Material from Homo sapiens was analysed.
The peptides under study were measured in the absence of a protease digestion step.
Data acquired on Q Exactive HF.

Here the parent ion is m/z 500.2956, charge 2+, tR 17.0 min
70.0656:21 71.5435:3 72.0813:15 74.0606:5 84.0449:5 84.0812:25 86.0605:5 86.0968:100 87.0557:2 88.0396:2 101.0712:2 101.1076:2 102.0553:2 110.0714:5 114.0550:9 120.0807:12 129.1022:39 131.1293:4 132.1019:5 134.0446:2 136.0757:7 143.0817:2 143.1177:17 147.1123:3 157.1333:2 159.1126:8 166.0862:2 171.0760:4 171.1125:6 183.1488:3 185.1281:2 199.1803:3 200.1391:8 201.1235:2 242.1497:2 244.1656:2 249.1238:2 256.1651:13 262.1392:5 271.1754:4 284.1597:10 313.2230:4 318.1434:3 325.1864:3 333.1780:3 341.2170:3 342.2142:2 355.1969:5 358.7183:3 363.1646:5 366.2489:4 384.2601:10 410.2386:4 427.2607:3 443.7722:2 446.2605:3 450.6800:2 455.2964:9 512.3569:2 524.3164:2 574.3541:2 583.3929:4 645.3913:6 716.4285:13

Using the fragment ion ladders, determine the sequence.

Charge 2+ and m/z 500.2956 put the neutral mass of the precursor at 998.577 Da.

y ladder (C-terminus first), start = water + proton (19.018):
y1 134.0446: +115.0268 = D
y2 262.1392: +128.0946 = K
y3 333.1780: +71.0388 = A
y4 446.2605: +113.0825 = L/I
y5 574.3541: +128.0936 = K
y6 645.3913: +71.0372 = A
y7 716.4285: +71.0372 = A
Beyond the last y ion, up to the whole peptide (MH+): 283.16 = a gap that this step does not resolve

b series read N-terminus first; origin at a proton (1.007):
b1 114.0550: +113.0477 = A with the terminal +42.01
b2 171.0760: +57.0210 = G
b3 284.1597: +113.0837 = L/I
b4 355.1969: +71.0372 = A

The peptide assignment is [+42.0106]-AGIAAKLAKD, for which the calculated mass is 998.576 Da. The mass differences alone cannot distinguish L from I.

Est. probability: 99%
Fragment assignments: y1 = 134.04, y2 = 262.14, y3 = 333.18, y4 = 446.26, y5 = 574.35, y6 = 645.39, y7 = 716.43, y7^2+ = 358.72, y9^2+ = 443.77, b1 = 114.06, b2 = 171.08, b3 = 284.16, b4 = 355.20, a1 = 86.06, a2 = 143.08, a3 = 256.17, GI-CO internal = 143.12, IA-CO internal = 157.13, GI internal = 171.11, IA internal = 185.13, AK internal = 200.14, GIA internal = 242.15, AAK internal = 271.18, AKL internal = 313.22, IAAK internal = 384.26, imm(K-NH3) = 84.08, imm(L/I) = 86.10, imm(D) = 88.04, imm(K) = 101.11